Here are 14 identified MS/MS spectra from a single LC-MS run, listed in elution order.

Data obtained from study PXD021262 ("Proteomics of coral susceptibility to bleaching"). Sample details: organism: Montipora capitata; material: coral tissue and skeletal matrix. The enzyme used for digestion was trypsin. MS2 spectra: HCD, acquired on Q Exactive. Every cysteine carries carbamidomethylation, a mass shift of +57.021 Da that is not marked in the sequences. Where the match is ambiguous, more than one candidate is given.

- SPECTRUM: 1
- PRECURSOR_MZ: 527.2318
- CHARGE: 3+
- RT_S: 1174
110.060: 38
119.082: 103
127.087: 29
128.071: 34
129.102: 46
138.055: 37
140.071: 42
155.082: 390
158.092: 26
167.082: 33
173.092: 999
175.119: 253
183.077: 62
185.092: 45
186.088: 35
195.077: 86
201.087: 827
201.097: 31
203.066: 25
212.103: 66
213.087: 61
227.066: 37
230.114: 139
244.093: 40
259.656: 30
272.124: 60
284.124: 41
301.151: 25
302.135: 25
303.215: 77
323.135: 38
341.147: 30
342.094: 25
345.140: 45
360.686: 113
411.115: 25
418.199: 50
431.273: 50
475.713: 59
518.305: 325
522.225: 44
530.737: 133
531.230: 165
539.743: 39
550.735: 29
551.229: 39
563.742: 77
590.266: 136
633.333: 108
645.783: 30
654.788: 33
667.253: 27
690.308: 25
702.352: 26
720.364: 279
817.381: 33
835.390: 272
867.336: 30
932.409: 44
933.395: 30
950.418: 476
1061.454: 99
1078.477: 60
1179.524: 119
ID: AEAETQDDSDSQKR, probability 0.90
Modified residues: none; Calculated mass: 1578.6758 Da; Bonds covered: 12 of 13
Labelled peaks:
ion	m/z
y1-NH3	158.092
a2	173.092
y1	175.119
b2-H2O	183.077
b2	201.087
DS internal	203.066
TQ-H2O internal	212.103
TQ internal	230.114
QD internal	244.093
y4++	259.656
b3	272.124
AET-H2O internal	284.124
AET internal	302.135
y2	303.215
TQD internal	345.140
y6++	360.686
y7++	418.199
y3	431.273
y8++	475.713
y4	518.305
y9-H2O++	530.737
y9-NH3++	531.230
y9++	539.743
y10++	590.266
y5	633.333
y11-H2O++	645.783
y11++	654.788
y12++	690.308
y6-H2O	702.352
y6	720.364
y7-H2O	817.381
y7	835.390
y8-H2O	932.409
y8-NH3	933.395
y8	950.418
y9-NH3	1061.454
y9	1078.477
y10	1179.524

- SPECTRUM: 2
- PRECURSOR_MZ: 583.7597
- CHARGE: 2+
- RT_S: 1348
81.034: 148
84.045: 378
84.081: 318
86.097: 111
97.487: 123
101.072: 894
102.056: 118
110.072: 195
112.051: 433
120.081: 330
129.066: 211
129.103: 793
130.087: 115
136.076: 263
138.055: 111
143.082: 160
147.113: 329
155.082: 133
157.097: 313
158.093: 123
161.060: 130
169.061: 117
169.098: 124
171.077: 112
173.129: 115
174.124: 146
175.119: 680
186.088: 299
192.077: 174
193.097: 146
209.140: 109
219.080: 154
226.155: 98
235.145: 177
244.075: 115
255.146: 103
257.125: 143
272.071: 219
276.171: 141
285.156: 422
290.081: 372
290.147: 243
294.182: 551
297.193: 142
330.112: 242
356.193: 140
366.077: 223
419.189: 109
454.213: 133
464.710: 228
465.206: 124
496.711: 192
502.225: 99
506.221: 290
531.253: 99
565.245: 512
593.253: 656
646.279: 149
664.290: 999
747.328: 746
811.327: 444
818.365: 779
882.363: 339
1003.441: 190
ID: VGQAM[Oxidation]ASSEDR, probability 0.99
Modified residues: oxidation on M5; Calculated mass: 1165.5034 Da; Bonds covered: 9 of 10
Labelled peaks:
ion	m/z
immonium E-H2O	84.045
immonium Q	101.072
immonium E	102.056
a2	129.103
b2	157.097
y1-NH3	158.093
y1	175.119
GQA internal	257.125
b3	285.156
y2	290.147
b4	356.193
y3	419.189
y9-H2O++	496.711
y4	506.221
y5	593.253
y6-H2O	646.279
y6	664.290
y7-CH4SO	747.328
y7	811.327
y8-CH4SO	818.365
y8	882.363
y10-CH4SO	1003.441

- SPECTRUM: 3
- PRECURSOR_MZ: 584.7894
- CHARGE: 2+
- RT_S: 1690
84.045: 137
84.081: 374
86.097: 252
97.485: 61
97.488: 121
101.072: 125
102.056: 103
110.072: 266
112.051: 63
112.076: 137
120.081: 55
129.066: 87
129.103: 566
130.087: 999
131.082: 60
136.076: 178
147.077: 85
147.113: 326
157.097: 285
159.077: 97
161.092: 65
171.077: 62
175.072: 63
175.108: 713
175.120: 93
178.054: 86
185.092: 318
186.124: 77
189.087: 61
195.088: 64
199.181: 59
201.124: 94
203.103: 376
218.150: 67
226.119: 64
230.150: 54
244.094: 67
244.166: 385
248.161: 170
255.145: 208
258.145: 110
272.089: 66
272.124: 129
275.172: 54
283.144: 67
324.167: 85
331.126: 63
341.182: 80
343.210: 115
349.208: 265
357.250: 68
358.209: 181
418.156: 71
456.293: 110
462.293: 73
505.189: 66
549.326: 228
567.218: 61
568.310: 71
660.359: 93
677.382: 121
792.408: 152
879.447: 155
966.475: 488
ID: TTSSDQSLTTK, probability 0.99
Modified residues: none; Calculated mass: 1167.5619 Da; Bonds covered: 9 of 10
Labelled peaks:
ion	m/z
immonium Q-NH3	84.045
immonium K-NH3	84.081
immonium L/I	86.097
immonium Q	101.072
y1-H2O	129.103
y1-NH3	130.087
SS-CO internal	147.077
y1	147.113
TS-CO internal	161.092
TS-H2O internal	171.077
SS internal	175.072
a2	175.108
b2-H2O	185.092
TS internal	189.087
SL internal	201.124
b2	203.103
y2-H2O	230.150
DQ internal	244.094
y2	248.161
b3-H2O	272.124
SDQ internal	331.126
y3	349.208
SSDQ internal	418.156
y4	462.293
y5	549.326
y6-NH3	660.359
y6	677.382
y7	792.408
y8	879.447
y9	966.475

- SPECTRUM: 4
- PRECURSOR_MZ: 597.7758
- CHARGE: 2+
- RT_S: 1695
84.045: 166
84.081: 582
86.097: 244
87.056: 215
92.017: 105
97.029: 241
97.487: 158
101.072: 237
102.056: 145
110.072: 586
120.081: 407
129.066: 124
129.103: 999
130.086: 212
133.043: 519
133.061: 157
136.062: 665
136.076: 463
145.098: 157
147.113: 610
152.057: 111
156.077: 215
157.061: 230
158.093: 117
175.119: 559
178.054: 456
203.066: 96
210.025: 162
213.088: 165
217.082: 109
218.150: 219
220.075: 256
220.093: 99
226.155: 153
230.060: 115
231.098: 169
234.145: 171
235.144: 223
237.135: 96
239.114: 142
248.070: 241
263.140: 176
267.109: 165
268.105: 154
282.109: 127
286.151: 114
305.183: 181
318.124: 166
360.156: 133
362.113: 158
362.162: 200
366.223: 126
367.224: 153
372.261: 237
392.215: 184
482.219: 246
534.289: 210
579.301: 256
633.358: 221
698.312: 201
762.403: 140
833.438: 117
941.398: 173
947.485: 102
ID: CSNAEVAASASK, probability 0.99
Modified residues: only the fixed ones; Calculated mass: 1193.5347 Da; Bonds covered: 9 of 11
Labelled peaks:
ion	m/z
immonium E-H2O	84.045
immonium K-NH3	84.081
immonium N	87.056
immonium E	102.056
y1-H2O	129.103
y1-NH3	130.086
a1	133.043
y1	147.113
a2	220.075
b2-H2O	230.060
y2	234.145
b2	248.070
y3	305.183
b3	362.113
y4	392.215
y6	534.289
y7	633.358
y8	762.403
y9	833.438
y10	947.485

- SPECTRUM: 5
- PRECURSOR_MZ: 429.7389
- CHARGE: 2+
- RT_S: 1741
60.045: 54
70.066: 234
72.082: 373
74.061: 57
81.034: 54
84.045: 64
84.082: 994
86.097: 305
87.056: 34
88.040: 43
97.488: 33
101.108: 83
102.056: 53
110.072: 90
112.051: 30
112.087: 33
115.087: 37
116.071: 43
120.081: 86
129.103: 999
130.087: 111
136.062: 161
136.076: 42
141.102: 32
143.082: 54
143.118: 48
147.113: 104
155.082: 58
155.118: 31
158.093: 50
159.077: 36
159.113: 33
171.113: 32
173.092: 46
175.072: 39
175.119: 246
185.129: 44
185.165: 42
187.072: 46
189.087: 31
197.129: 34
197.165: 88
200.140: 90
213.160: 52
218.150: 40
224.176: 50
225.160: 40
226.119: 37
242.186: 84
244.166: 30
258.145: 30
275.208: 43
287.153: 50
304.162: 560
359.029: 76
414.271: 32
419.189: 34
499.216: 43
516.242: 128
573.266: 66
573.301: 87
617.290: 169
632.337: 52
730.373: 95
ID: KLTPDER, probability 0.99
Modified residues: none; Calculated mass: 857.4607 Da; Bonds covered: 6 of 6
Labelled peaks:
ion	m/z
immonium P	70.066
immonium T	74.061
immonium E-H2O	84.045
immonium K-NH3	84.082
immonium L/I	86.097
immonium D	88.040
a1	101.108
immonium E	102.056
immonium R-NH3	112.087
y1-NH3	158.093
y1	175.119
b2-H2O	224.176
b2-NH3	225.160
b2	242.186
y2	304.162
y3	419.189
y4-NH3	499.216
y4	516.242
y5	617.290
y6	730.373

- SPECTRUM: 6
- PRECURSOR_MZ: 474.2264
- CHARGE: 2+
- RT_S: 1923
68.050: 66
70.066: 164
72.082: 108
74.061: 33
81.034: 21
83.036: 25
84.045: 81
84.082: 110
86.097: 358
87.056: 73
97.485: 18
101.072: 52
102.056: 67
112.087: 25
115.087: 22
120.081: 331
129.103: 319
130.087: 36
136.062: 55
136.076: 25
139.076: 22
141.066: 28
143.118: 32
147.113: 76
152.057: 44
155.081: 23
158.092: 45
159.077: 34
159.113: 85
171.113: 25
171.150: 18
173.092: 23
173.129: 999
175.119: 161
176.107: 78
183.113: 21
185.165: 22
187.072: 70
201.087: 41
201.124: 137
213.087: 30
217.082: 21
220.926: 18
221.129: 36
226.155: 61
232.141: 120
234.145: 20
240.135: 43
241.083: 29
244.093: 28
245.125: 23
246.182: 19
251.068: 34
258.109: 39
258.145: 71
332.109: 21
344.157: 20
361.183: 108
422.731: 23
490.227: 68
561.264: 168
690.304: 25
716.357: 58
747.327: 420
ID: SLGEAEEGR, probability 0.99
Modified residues: none; Calculated mass: 946.4356 Da; Bonds covered: 7 of 8
Labelled peaks:
ion	m/z
immonium E-H2O	84.045
immonium L/I	86.097
immonium E	102.056
immonium R-NH3	112.087
LG-CO internal	143.118
y1-NH3	158.092
GE-CO internal	159.077
LG internal	171.113
EA-CO internal	173.092
a2	173.129
y1	175.119
b2-H2O	183.113
GE internal	187.072
EA internal	201.087
b2	201.124
y2	232.141
b3-H2O	240.135
GEA internal	258.109
b3	258.145
y3-NH3	344.157
y3	361.183
y4	490.227
y5	561.264
y6	690.304
y7	747.327

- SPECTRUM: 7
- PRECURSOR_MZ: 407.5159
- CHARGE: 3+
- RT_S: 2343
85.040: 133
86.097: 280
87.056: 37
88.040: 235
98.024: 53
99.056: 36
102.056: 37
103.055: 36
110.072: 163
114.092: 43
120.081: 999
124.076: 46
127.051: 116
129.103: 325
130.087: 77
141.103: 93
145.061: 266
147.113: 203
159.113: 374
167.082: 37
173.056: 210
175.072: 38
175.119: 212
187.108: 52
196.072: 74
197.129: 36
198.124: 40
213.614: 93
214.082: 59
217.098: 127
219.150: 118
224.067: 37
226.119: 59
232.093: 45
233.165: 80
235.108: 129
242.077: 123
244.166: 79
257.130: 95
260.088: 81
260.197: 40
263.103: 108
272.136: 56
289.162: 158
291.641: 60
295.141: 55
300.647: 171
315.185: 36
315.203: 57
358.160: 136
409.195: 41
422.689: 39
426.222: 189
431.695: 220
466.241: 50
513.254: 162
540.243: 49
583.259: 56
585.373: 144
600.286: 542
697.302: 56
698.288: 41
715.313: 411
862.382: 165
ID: DGSVFDSSHNR, probability 0.99
Modified residues: none; Calculated mass: 1219.5218 Da; Bonds covered: 9 of 10
Labelled peaks:
ion	m/z
immonium N	87.056
a1	88.040
immonium H	110.072
immonium F	120.081
a2	145.061
SV-CO internal	159.113
b2	173.056
SS internal	175.072
y1	175.119
SV internal	187.108
y3++	213.614
a3	232.093
FD-CO internal	235.108
b3-H2O	242.077
y4++	257.130
b3	260.088
FD internal	263.103
y2-NH3	272.136
y2	289.162
y5-H2O++	291.641
y5++	300.647
y6++	358.160
y3-NH3	409.195
y7-H2O++	422.689
y3	426.222
y7++	431.695
y4	513.254
y5-NH3	583.259
y5	600.286
y6-H2O	697.302
y6-NH3	698.288
y6	715.313
y7	862.382

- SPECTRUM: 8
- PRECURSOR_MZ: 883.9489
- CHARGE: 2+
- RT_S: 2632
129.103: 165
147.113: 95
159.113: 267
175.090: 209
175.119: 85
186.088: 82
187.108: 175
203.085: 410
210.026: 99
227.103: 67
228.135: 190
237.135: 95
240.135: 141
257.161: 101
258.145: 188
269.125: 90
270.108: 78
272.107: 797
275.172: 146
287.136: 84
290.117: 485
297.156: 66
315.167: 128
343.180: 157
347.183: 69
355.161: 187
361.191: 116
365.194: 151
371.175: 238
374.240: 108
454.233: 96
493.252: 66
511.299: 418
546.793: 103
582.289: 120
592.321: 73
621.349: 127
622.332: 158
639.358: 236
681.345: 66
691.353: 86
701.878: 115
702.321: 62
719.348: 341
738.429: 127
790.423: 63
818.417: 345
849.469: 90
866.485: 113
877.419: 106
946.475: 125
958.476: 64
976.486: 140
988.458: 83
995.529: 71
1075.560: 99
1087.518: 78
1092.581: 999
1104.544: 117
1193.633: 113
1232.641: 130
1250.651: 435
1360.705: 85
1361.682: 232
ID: MASVQGTPEQVQHVQK, probability 0.99
Modified residues: none; Calculated mass: 1765.8781 Da; Bonds covered: 13 of 15
Labelled peaks:
ion	m/z
y1-H2O	129.103
y1	147.113
SV-CO internal	159.113
a2	175.090
QG internal	186.088
SV internal	187.108
b2	203.085
PE internal	227.103
VQ internal	228.135
HV internal	237.135
y2-H2O	257.161
y2-NH3	258.145
QGT-H2O internal	269.125
b3-H2O	272.107
y2	275.172
QGT internal	287.136
b3	290.117
SVQ-H2O internal	297.156
SVQ internal	315.167
PEQ internal	355.161
VQH internal	365.194
b4-H2O	371.175
y3	374.240
PEQV internal	454.233
QVQH internal	493.252
y4	511.299
y9++	546.793
PEQVQ internal	582.289
y5-NH3	622.332
y5	639.358
y12-NH3++	681.345
PEQVQH internal	719.348
y6	738.429
y7	866.485
y8	995.529
y9-NH3	1075.560
y9	1092.581
y10	1193.633
y11-H2O	1232.641
y11	1250.651
y12-H2O	1360.705
y12-NH3	1361.682

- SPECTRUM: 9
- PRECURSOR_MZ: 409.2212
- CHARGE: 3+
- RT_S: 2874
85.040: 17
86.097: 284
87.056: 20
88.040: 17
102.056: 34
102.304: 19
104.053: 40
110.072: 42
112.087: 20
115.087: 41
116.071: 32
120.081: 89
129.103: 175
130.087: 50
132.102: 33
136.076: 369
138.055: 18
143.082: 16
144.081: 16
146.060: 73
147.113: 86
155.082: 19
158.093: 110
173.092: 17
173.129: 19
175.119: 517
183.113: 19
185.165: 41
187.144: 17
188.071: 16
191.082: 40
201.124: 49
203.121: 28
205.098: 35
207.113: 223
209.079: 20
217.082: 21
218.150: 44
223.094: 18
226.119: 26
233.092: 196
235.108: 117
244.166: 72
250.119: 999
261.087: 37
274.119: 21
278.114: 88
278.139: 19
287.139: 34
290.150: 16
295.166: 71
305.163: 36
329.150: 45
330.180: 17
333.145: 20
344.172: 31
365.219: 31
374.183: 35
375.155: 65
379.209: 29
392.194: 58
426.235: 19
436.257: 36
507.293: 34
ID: KDLSSSTAAFAK, probability 0.90
Modified residues: none; Calculated mass: 1224.6350 Da; Bonds covered: 5 of 11
Labelled peaks:
ion	m/z
immonium L/I	86.097
immonium D	88.040
immonium F	120.081
y1-H2O	129.103
y1-NH3	130.087
y1	147.113
y3++	183.113
y2-NH3	201.124
y2	218.150
b2-H2O	226.119
y3	365.219
b4-H2O	426.235
y4	436.257
y5	507.293

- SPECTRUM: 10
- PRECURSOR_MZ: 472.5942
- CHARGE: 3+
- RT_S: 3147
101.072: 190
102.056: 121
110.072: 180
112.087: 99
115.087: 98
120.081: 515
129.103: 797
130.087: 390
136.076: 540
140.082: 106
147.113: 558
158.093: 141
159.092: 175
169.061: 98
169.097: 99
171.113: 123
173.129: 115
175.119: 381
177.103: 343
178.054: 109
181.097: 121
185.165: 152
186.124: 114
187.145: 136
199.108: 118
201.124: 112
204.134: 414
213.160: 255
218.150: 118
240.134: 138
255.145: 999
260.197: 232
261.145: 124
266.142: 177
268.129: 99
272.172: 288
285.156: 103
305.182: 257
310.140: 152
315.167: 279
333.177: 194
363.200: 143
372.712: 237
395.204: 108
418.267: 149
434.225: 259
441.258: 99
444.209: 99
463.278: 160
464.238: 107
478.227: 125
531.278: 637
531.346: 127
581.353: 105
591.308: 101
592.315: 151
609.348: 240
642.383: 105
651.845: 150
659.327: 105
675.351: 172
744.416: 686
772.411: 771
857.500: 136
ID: LGNRPAYLPTEGK, probability 0.99
Modified residues: none; Calculated mass: 1414.7569 Da; Bonds covered: 11 of 12
Labelled peaks:
ion	m/z
immonium E	102.056
immonium R-NH3	112.087
y1-H2O	129.103
y1-NH3	130.087
immonium Y	136.076
y1	147.113
b2	171.113
y2-H2O	186.124
y2	204.134
b5-NH3++	261.145
y5++	266.142
b3-NH3	268.129
b3	285.156
y3-H2O	315.167
y3	333.177
y4	434.225
b4	441.258
y5	531.278
a6	581.353
b6	609.348
y12++	651.845
a7	744.416
b7	772.411

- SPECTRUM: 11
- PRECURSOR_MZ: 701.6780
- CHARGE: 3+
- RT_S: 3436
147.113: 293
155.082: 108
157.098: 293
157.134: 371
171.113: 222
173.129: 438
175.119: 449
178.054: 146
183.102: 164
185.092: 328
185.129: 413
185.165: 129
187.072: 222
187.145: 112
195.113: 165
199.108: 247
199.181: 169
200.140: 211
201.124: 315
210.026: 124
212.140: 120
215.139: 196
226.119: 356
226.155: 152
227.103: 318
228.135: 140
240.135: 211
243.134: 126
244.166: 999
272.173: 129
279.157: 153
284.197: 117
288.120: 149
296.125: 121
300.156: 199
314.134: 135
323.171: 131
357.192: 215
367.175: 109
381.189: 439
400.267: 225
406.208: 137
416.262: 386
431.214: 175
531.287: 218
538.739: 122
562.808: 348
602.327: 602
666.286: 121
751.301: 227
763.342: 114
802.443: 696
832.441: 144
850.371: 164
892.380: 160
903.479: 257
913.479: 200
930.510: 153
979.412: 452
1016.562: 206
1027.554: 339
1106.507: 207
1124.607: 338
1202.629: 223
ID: SPEANDHVEPPQTVADQIR, probability 0.99
Modified residues: none; Calculated mass: 2102.0029 Da; Bonds covered: 12 of 18
Labelled peaks:
ion	m/z
a2	157.098
y1	175.119
b2	185.092
b3-H2O	296.125
b3	314.134
PPQ internal	323.171
y3	416.262
y4	531.287
b10++	538.739
y10++	562.808
y5	602.327
b7	751.301
y7	802.443
b8	850.371
y8-NH3	913.479
y8	930.510
b9	979.412
y9	1027.554
y10	1124.607

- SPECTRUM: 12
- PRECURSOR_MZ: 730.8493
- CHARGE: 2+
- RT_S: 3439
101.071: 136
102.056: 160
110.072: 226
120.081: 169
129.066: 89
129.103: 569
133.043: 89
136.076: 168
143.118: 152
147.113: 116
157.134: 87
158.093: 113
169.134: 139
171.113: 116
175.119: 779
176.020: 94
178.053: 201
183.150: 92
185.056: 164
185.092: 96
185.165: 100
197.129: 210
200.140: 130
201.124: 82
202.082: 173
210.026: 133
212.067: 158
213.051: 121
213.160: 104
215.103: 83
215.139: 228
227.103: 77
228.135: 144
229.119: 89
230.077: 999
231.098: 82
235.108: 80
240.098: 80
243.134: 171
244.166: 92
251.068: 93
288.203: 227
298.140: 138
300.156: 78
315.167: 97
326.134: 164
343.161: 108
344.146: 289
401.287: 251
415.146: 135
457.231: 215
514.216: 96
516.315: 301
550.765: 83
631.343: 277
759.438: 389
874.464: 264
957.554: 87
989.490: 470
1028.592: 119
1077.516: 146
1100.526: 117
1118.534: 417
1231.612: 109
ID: DNLEDDKDDLIR, probability 0.99
Modified residues: none; Calculated mass: 1459.6791 Da; Bonds covered: 10 of 11
Labelled peaks:
ion	m/z
immonium E	102.056
y1-NH3	158.093
y1	175.119
NL-CO internal	200.140
DL-CO internal	201.124
a2	202.082
b2-H2O	212.067
b2-NH3	213.051
LE-CO internal	215.139
NL internal	228.135
DL internal	229.119
b2	230.077
LE internal	243.134
y2	288.203
a3	315.167
b3-NH3	326.134
b3	343.161
DDL internal	344.146
y3	401.287
DDLI internal	457.231
y4	516.315
y9-H2O++	550.765
y5	631.343
y6	759.438
y7	874.464
y8	989.490
y9-H2O	1100.526
y9	1118.534
y10	1231.612

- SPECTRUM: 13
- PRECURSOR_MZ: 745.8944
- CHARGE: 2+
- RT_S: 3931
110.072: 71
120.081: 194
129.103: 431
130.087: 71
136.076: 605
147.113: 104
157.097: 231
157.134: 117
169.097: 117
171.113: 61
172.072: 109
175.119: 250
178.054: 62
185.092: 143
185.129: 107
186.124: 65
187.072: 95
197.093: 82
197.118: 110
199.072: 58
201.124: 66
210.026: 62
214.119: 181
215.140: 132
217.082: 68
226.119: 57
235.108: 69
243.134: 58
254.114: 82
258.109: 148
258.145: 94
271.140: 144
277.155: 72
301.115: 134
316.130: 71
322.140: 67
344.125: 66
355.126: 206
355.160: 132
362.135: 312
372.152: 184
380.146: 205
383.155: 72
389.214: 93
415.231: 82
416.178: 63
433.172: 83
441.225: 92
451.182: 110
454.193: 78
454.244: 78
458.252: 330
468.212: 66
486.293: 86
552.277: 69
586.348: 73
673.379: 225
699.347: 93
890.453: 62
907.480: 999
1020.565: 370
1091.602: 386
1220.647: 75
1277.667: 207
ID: VNGEAIYASKPWR, probability 0.99
Modified residues: none; Calculated mass: 1489.7678 Da; Bonds covered: 9 of 12
Labelled peaks:
ion	m/z
immonium Y	136.076
AI-CO internal	157.134
NG internal	172.072
y1	175.119
AI internal	185.129
a2	186.124
GE internal	187.072
b2-NH3	197.093
b2	214.119
YA internal	235.108
b3-NH3	254.114
GEA internal	258.109
b3	271.140
IY internal	277.155
NGE internal	301.115
YAS internal	322.140
NGEA internal	372.152
b4-NH3	383.155
y3-NH3	441.225
b5-NH3	454.193
y7++	454.244
y3	458.252
y4	586.348
y5	673.379
y7-NH3	890.453
y7	907.480
y8	1020.565
y9	1091.602
y10	1220.647
y11	1277.667

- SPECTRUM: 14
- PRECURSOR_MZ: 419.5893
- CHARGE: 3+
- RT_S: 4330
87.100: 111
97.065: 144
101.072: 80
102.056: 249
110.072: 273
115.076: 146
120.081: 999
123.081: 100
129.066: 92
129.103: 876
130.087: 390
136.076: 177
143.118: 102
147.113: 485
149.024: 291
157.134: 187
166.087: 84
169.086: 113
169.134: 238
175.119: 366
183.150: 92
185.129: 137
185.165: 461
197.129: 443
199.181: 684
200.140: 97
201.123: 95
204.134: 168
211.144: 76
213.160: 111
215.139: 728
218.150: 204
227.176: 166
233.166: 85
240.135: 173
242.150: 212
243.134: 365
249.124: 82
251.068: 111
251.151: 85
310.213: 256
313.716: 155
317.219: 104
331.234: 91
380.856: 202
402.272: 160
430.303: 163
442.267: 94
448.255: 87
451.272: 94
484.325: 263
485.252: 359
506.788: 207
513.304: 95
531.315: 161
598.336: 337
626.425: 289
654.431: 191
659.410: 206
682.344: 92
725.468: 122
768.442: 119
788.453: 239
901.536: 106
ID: LLEIEKEALAK, probability 0.99
Modified residues: none; Calculated mass: 1255.7388 Da; Bonds covered: 9 of 10
Labelled peaks:
ion	m/z
immonium E	102.056
y1-H2O	129.103
y1-NH3	130.087
y1	147.113
a2	199.181
y2-H2O	200.140
y2-NH3	201.123
y2	218.150
b2	227.176
y3	331.234
y4	402.272
y8-H2O++	442.267
y8++	451.272
y9-H2O++	506.788
y5-H2O	513.304
y5	531.315
y6	659.410
y7	788.453
y8	901.536